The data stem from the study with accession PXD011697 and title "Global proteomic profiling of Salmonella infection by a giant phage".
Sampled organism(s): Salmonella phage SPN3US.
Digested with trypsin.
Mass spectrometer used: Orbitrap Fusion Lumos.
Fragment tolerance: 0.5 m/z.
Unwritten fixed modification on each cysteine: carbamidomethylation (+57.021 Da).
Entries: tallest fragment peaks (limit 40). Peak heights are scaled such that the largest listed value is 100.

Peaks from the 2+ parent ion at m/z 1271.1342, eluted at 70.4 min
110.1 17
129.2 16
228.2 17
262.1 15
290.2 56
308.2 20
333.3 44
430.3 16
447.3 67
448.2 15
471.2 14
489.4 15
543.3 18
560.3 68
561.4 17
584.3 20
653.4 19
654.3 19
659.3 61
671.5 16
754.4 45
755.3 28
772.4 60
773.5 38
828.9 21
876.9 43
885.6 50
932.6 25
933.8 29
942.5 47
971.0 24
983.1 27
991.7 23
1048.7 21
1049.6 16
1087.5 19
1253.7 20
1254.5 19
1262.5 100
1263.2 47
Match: no confident match
Measured neutral mass: 2540.254 Da